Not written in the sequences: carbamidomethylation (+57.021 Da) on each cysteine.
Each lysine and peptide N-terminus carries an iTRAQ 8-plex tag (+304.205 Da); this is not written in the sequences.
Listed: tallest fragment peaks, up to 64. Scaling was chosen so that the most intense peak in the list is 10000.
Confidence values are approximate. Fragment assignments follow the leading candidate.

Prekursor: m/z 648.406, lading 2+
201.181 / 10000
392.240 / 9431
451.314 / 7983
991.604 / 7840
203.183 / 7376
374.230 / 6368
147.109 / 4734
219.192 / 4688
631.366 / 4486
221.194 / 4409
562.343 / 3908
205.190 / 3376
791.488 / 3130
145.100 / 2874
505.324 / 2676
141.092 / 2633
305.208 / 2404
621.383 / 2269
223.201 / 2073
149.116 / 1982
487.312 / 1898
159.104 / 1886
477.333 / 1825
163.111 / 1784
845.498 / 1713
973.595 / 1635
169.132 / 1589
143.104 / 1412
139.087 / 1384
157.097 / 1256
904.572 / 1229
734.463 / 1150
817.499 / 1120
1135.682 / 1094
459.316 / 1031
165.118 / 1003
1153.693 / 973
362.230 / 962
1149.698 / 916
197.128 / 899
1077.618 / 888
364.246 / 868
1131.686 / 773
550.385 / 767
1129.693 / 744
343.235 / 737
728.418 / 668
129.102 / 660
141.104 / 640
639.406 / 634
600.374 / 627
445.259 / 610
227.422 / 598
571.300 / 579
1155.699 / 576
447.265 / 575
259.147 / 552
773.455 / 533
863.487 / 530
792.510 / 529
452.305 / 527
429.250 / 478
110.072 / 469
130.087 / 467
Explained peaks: 392.240 b1; 451.314 y1; 631.366 b4-H2O; 562.343 b3; 791.488 y5; 505.324 b2; 305.208 intact tag; 487.312 b2-H2O; 477.333 a2; 845.498 b6; 904.572 y6; 734.463 y4; 817.499 a6; 364.246 a1; 550.385 y2; 728.418 b5-H2O; 639.406 precursor-H2O^2
Potential peptides:
* SIGSPVK (0.95)
Elemental formula: C44[13C]14H102N14[15N]2O16
Monoisotopic mass: 1294.8070 Da
Explained intensity: 34%
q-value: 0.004
Observed mass: 1294.797 Da
Order not fixed by the main ion series: S4-P5

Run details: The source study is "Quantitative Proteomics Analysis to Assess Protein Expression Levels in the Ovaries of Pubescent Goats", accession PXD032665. Derived from Capra hircus. Proteolysis was carried out with trypsin. Recorded on Q Exactive HF.